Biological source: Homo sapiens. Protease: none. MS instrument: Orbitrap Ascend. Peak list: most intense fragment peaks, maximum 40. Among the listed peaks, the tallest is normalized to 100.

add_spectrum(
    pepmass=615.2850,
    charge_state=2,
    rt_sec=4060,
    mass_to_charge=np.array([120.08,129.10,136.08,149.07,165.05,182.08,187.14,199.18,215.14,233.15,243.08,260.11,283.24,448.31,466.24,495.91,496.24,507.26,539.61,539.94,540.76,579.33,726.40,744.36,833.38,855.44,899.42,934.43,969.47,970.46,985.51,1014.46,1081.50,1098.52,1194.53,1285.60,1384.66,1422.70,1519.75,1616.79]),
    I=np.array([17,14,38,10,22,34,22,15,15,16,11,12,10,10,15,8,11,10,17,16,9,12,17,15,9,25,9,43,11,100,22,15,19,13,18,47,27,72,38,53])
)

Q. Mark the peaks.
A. 182.08 y1+ +Y; 466.24 y3+ +RQ; 579.33 y4+ +I; 726.40 y5+ +F; 855.44 y6+ +E; 970.46 y7+ +D; 1098.52 y8+ +Q; 260.11 b2+ +MQ; 1081.50 y8-NH3+; 540.76 y8-H2O++; 243.08 b2-NH3+; 120.08 immonium F; 136.08 immonium Y

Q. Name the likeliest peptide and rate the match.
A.
1) MQDEFIRQY | very high, 99%

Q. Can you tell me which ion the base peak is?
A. m/z 970.46 is assigned as y7+, that is, the last 7 residues (DEFIRQY), charge 1+.

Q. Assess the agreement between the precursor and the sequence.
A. The calculated m/z equals 615.2846; accordingly, the error equals +0.6 ppm.